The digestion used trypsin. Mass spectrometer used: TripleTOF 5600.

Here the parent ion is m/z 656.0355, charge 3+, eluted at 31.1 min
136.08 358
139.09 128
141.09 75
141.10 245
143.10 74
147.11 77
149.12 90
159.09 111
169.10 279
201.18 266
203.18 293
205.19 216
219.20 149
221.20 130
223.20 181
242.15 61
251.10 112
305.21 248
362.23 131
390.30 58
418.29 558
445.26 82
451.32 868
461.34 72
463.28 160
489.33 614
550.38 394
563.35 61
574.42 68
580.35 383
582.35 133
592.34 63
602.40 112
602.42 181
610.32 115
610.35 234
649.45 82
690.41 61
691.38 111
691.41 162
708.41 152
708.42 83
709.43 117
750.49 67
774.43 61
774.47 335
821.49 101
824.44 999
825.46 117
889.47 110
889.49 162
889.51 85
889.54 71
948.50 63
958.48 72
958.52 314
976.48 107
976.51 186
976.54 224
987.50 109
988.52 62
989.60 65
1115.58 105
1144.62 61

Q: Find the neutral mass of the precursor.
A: It comes to 1965.085 Da, via (m/z − 1.00728) × 3.

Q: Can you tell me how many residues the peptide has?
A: It contains 12 residues.

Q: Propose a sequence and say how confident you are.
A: (itraq8)-GTFVDYQTTVVK(itraq8) [confident, 99%]

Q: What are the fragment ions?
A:
* 136.08 = imm. Y
* 305.21 = tag ion
* 362.23 = b1+
* 445.26 = b2-H2O+
* 451.32 = y1+
* 463.28 = b2+
* 550.38 = y2+
* 582.35 = a3+
* 592.34 = b3-H2O+
* 610.35 = b3+
* 649.45 = y3+
* 691.41 = b4-H2O+
* 750.49 = y4+
* 824.44 = b5+
* 987.50 = b6+

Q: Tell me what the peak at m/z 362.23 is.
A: m/z: 362.23 | Ion: b1+ | Description: the first residue (G), charge 1+

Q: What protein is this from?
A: Talin 2 (TLN2, A0ABI7ZL41), residues 1849 to 1860.

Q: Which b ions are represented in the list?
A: b1, b2, b3, b5 and b6.